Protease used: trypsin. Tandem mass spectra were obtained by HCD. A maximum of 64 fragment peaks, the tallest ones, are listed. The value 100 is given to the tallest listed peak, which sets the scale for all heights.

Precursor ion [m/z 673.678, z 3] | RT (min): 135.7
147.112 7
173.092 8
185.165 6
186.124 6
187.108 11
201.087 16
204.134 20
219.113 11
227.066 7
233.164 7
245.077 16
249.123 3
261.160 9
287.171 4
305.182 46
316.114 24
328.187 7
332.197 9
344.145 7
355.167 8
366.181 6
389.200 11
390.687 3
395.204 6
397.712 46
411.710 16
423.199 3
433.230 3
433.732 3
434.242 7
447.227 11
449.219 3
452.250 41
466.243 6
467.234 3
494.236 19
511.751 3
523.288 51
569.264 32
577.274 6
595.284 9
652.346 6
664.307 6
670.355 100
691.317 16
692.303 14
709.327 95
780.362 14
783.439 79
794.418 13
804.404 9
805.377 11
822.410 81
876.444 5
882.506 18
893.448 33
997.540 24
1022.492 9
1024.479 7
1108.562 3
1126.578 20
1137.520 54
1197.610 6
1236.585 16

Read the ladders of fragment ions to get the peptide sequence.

Given a precursor m/z of 673.678 and a charge of 3+, the neutral mass equals 2018.012 Da.

Reading the y ions from the C-terminus, with water plus a proton (19.018) as the start:
y1 147.112: +128.094 = K
y2 204.134: +57.022 = G
y3 305.182: +101.048 = T
y4 452.250: +147.068 = F
y5 523.288: +71.038 = A
y6 670.355: +147.067 = F
y7 783.439: +113.084 = L/I
y8 882.506: +99.067 = V
y9 997.540: +115.034 = D
y10 1126.578: +129.038 = E
y11 1197.610: +71.032 = A
Intact peptide (MH+) less the final y ion: 821.41 = a gap, left open

b-ion ladder, read starting at the N-terminus, from a single proton (1.007):
b 423.199: +422.192 = a gap, left open
b 494.236: +71.037 = A
b 595.284: +101.048 = T
b 709.327: +114.043 = N
b 822.410: +113.083 = L/I
b 893.448: +71.038 = A
b 1022.492: +129.044 = E
b 1137.520: +115.028 = D
b 1236.585: +99.065 = V

Result: (422.192 Da)ATNLAEDVLFAFTGK, incomplete where a mass is shown. Each L may be isoleucine.

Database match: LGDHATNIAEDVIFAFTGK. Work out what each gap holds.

422.192: LGDH, 422.191 by calculation
Whole peptide: calculated 2018.011 Da, measured 2018.012.

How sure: 99%
Fragment ions: 147.112: y(1) +K, 204.134: y(2) +G, 305.182: y(3) +T, 452.250: y(4) +F, 523.288: y(5) +A, 670.355: y(6) +F, 783.439: y(7) +I, 882.506: y(8) +V, 997.540: y(9) +D, 1126.578: y(10) +E, 1197.610: y(11) +A, 423.199: b(4), 494.236: b(5) +A, 595.284: b(6) +T, 709.327: b(7) +N, 355.167: b(7)++, 822.410: b(8) +I, 411.710: b(8)++, 893.448: b(9) +A, 447.227: b(9)++, 1022.492: b(10) +E, 511.751: b(10)++, 1137.520: b(11) +D, 569.264: b(11)++, 1236.585: b(12) +V, 186.124: y(2)-H2O, 187.108: y(2)-NH3, 287.171: y(3)-H2O, 434.242: y(4)-H2O, 652.346: y(6)-H2O, 1108.562: y(10)-H2O, 577.274: b(6)-H2O, 691.317: b(7)-H2O, 692.303: b(7)-NH3, 804.404: b(8)-H2O, 805.377: b(8)-NH3, 395.204: a(4), 466.243: a(5), 794.418: a(8), 173.092: internal AT, 201.087: internal AE, 219.113: internal FA, 227.066: internal ED-H2O, 233.164: internal IF-CO, 245.077: internal ED, 249.123: internal FT, 261.160: internal IF, 316.114: internal AED, 328.187: internal DVI, 332.197: internal IFA, 344.145: internal EDV, 366.181: internal FAF